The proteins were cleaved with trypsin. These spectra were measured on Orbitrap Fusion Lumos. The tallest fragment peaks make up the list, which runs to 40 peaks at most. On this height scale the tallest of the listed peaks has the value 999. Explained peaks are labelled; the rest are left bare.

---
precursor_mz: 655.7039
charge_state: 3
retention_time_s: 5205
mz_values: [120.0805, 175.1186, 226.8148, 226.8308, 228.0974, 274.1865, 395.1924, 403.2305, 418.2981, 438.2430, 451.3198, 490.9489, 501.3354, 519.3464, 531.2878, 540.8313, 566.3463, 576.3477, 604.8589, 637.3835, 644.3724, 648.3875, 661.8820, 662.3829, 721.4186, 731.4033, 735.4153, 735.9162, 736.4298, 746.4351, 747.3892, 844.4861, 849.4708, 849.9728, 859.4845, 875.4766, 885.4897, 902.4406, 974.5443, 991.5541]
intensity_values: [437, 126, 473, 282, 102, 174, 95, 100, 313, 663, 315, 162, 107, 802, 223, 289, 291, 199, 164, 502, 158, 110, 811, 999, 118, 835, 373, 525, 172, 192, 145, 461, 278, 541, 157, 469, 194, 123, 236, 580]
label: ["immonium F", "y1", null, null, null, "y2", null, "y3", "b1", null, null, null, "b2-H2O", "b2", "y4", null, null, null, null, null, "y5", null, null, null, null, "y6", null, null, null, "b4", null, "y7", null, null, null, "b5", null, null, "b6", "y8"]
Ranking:
1. [TMTpro]-LTP[Oxidation]NEVFLSIQEVR | more likely than not
Observed mass: 1964.090 Da